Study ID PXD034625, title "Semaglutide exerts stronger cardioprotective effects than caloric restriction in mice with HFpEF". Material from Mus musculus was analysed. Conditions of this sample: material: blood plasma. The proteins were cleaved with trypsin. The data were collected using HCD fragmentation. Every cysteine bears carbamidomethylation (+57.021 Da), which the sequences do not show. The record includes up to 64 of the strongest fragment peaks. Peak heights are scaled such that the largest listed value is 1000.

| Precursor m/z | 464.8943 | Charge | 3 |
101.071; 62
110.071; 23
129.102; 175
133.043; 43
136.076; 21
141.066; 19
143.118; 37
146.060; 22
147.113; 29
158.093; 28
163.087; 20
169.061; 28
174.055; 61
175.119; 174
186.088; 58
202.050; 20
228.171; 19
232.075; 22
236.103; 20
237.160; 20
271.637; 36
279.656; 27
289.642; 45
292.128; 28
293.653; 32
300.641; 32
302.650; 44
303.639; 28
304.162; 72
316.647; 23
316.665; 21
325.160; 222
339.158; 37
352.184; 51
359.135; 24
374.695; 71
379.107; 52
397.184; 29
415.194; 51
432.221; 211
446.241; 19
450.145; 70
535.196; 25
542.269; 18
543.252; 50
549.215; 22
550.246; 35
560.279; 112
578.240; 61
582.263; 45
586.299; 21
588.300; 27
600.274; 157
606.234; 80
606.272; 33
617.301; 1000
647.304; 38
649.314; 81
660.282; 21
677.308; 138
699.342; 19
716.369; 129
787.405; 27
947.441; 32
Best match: VKW[+31.9898]CAVGQQER (fairly high, 90%)
Precursor error: -0.4 ppm
Bond coverage: 10 of 10
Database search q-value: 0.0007
Source protein: Inhibitor of carbonic anhydrase (Inhca, Q9DBD0)
Protein's organism: Mus musculus
Measured neutral mass: 1391.661 Da
Order taken from the database: none
Fragment ions:
101.071; 62 immonium Q
110.071; 23 unknown
129.102; 175 unknown
133.043; 43 immonium C(cam)
136.076; 21 unknown
141.066; 19 unknown
143.118; 37 unknown
146.060; 22 unknown
147.113; 29 unknown
158.093; 28 y1-NH3
163.087; 20 unknown
169.061; 28 unknown
174.055; 61 unknown
175.119; 174 y1
186.088; 58 internal GQ
202.050; 20 unknown
228.171; 19 b2
232.075; 22 internal CA
236.103; 20 unknown
237.160; 20 unknown
271.637; 36 y4-H2O 2+
279.656; 27 unknown
289.642; 45 unknown
292.128; 28 unknown
293.653; 32 unknown
300.641; 32 y5-NH3 2+
302.650; 44 unknown
303.639; 28 b4 2+
304.162; 72 y2
316.647; 23 unknown
316.665; 21 unknown
325.160; 222 unknown
339.158; 37 b5 2+
352.184; 51 unknown
359.135; 24 unknown
374.695; 71 unknown
379.107; 52 internal W[+31.9898]C
397.184; 29 unknown
415.194; 51 y3-NH3
432.221; 211 y3
446.241; 19 b3
450.145; 70 internal W[+31.9898]CA
535.196; 25 unknown
542.269; 18 y4-H2O
543.252; 50 y4-NH3
549.215; 22 internal W[+31.9898]CAV
550.246; 35 unknown
560.279; 112 y4
578.240; 61 internal KW[+31.9898]CA
582.263; 45 unknown
586.299; 21 unknown
588.300; 27 unknown
600.274; 157 y5-NH3
606.234; 80 unknown
606.272; 33 b4
617.301; 1000 y5
647.304; 38 y10 2+
649.314; 81 a5
660.282; 21 b5-NH3
677.308; 138 b5
699.342; 19 y6-NH3
716.369; 129 y6
787.405; 27 y7
947.441; 32 y8